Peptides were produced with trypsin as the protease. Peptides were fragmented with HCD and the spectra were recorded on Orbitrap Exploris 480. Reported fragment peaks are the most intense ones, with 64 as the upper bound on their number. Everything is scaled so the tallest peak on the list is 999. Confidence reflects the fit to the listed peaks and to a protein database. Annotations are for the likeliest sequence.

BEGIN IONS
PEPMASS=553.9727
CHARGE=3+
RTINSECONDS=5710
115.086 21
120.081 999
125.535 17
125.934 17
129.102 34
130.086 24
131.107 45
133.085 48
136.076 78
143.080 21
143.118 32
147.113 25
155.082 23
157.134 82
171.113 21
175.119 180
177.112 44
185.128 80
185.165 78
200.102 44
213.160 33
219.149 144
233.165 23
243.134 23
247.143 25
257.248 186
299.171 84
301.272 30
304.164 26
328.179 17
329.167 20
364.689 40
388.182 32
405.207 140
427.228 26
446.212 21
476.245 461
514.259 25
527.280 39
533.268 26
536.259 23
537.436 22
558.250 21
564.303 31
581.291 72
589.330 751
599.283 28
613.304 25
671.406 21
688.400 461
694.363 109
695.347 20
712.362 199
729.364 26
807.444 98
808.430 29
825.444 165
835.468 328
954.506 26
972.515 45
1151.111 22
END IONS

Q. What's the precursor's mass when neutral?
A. Mass (neutral) 1658.896 Da, computed as (m/z − 1.00728) × 3.

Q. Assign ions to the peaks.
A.
- imm. F, 120.081
- int(AV-CO), 143.118
- int(LA-CO), 157.134
- int(AV), 171.113
- y1, 175.119
- int(LA), 185.128
- int(VL-CO), 185.165
- b2, 200.102
- int(VL), 213.160
- int(FV-CO), 219.149
- int(FV), 247.143
- b3, 299.171
- y2, 304.164
- y3-NH3, 388.182
- y3, 405.207
- y4, 476.245
- b5, 527.280
- b6-NH3, 581.291
- y5, 589.330
- y6, 688.400
- b8, 712.362
- b9-H2O, 807.444
- b9, 825.444
- y7, 835.468
- b10-H2O, 954.506
- b10, 972.515

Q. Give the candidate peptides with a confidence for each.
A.
  QAVLDAGGLFVLATER (0.99)

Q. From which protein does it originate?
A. Protein translocase subunit SecA (secA, A1B592), residues 541 to 556.

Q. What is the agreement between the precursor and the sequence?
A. The theoretical m/z is 553.9737, which gives an error of -1.7 ppm.

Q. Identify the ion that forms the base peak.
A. For m/z 120.081, the assignment is imm. F: the immonium ion of phenylalanine.